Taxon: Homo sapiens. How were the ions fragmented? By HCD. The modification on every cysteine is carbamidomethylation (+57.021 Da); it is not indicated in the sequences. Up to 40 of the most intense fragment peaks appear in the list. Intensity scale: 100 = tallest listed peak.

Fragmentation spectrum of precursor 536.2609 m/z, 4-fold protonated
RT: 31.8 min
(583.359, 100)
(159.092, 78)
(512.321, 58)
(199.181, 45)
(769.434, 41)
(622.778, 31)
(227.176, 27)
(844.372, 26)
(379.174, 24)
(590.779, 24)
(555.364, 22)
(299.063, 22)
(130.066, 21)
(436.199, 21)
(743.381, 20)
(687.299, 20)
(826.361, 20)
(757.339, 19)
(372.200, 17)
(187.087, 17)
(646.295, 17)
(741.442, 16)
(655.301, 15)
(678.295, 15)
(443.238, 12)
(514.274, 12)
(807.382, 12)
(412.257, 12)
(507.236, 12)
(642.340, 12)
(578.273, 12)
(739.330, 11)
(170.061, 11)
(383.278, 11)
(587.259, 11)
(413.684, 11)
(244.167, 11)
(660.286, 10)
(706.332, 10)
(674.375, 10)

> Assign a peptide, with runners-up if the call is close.
* RILEAWEANDHTQAAGGM[+15.9949]R: firm

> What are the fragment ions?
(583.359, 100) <b5>
(159.092, 78) <immonium W>
(512.321, 58) <b4>
(199.181, 45) <internal IL-CO>
(769.434, 41) <b6>
(622.778, 31) <y12 2+>
(227.176, 27) <internal IL>
(844.372, 26) <none>
(379.174, 24) <y3>
(590.779, 24) <y12-CH4SO 2+>
(555.364, 22) <a5>
(299.063, 22) <none>
(130.066, 21) <none>
(436.199, 21) <y4>
(743.381, 20) <y8-CH4SO>
(687.299, 20) <y13 2+>
(826.361, 20) <none>
(757.339, 19) <none>
(372.200, 17) <y4-CH4SO>
(187.087, 17) <none>
(646.295, 17) <none>
(741.442, 16) <a6>
(655.301, 15) <y13-CH4SO 2+>
(678.295, 15) <y13-H2O 2+>
(443.238, 12) <y5-CH4SO>
(514.274, 12) <y6-CH4SO>
(807.382, 12) <y8>
(412.257, 12) <none>
(507.236, 12) <y5>
(642.340, 12) <none>
(578.273, 12) <y6>
(739.330, 11) <none>
(170.061, 11) <none>
(383.278, 11) <b3>
(587.259, 11) <y11 2+>
(413.684, 11) <none>
(244.167, 11) <none>
(660.286, 10) <none>
(706.332, 10) <y7>
(674.375, 10) <none>

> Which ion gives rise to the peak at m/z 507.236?
The identity of the m/z 507.236 peak is y5: the last 5 residues (AGGMR), charge 1+.

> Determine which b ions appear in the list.
b3, b4, b5 and b6.